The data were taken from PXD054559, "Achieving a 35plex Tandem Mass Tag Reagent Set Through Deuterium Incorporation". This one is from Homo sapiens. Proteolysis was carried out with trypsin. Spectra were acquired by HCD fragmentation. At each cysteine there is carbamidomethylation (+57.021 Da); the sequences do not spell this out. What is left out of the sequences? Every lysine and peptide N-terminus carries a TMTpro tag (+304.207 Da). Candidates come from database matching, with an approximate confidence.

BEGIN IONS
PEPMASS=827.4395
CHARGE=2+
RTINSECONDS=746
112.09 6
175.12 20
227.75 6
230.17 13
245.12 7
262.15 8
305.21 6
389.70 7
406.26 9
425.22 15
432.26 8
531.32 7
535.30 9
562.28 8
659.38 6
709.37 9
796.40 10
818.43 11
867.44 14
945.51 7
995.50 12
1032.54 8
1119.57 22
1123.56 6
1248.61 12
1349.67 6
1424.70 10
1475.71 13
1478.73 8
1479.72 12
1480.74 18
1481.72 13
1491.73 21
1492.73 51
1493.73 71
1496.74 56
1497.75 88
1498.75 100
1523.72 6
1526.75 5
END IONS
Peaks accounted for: y1 = 175.12, y2 = 262.15, y4 = 432.26, y5 = 531.32, y6 = 659.38, y9 = 945.51, y10 = 1032.54, y11 = 1119.57, y12 = 1248.61, b1 = 406.26, b2 = 535.30, b4 = 709.37, b5 = 796.40, b6 = 867.44, b7 = 995.50, b8 = 1123.56, y2-NH3 = 245.12, parent-H2O^2 = 818.43, Imm-R-NH3 = 112.09, cleaved tag = 305.21
Rank 1: TESSSAQQVAVSR
How sure: 99%
Molecular formula: C61[13C]7H117N19[15N]2O26 | Calculated monoisotopic mass: 1652.8654 Da | Error: -0.6 ppm | Bond coverage: 11 of 12 | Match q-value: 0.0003